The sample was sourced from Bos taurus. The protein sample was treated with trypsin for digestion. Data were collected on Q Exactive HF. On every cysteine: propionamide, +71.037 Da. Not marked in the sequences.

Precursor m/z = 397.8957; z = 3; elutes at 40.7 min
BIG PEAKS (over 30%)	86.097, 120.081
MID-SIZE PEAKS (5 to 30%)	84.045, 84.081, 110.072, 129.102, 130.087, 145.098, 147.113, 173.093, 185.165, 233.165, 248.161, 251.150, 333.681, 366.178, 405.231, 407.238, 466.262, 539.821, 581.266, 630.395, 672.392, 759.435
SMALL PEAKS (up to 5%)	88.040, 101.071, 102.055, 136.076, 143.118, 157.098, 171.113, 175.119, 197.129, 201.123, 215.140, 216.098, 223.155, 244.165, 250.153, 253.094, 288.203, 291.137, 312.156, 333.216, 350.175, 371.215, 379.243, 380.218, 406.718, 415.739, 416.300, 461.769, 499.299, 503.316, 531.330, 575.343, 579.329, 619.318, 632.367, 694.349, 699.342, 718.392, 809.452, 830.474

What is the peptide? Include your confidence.
* FLTAEVDRLK (near certain)

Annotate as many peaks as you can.
imm L/I at 86.10, imm F at 120.08, y1-H2O at 129.10, a2 at 233.17, y1 at 147.11, imm K-NH3 at 84.08, int TA-CO at 145.10, int TA at 173.09, y6 at 759.44, y8 2+ at 466.26, y1-NH3 at 130.09, y5 at 630.40, imm E-H2O at 84.05, int LT-H2O at 197.13, imm D at 88.04, y7 2+ at 415.74, y7 at 830.47, y4 at 531.33, y3 at 416.30, y6-H2O 2+ at 371.22, imm E at 102.06, int LT at 215.14, y6 2+ at 380.22

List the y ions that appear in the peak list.
y1, y3, y4, y5, y6, y7 and y8.